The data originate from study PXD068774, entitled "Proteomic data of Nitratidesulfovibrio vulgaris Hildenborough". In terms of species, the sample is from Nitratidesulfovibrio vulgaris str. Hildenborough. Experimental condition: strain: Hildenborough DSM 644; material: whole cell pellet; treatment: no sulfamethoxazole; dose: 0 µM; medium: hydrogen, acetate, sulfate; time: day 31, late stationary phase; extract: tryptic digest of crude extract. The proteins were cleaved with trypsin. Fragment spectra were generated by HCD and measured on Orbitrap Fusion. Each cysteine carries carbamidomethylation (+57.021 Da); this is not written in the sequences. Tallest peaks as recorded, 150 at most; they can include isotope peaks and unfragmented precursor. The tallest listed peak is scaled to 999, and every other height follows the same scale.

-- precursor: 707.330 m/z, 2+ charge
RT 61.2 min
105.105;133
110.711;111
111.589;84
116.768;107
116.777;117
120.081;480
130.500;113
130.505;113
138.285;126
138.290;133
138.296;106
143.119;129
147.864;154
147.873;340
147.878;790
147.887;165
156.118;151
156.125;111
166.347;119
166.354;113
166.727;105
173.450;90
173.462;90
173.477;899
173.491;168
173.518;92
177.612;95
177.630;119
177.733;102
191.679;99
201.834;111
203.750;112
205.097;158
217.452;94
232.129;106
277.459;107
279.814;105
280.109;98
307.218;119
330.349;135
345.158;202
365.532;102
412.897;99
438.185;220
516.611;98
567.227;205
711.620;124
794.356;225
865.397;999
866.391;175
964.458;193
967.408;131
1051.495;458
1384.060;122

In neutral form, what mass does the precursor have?
The expression (m/z − 1.00728) × 2 evaluates to 1412.645 Da.

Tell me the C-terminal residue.
Lysine, written K.

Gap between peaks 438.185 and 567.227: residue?
The spacing of 129.042 matches glutamate (E), whose residue mass is 129.043.

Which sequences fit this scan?
FGGTSVANLECMK
P(correct): 99%

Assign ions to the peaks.
y3 +CMK = 438.19 | y4 +E = 567.23 | y6 +NL = 794.36 | y7 +A = 865.40 | y8 +V = 964.46 | y9 +S = 1051.50 | b2 +FG = 205.10 | b4-H2O = 345.16 | immonium F = 120.08

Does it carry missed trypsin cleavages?
The peptide contains none.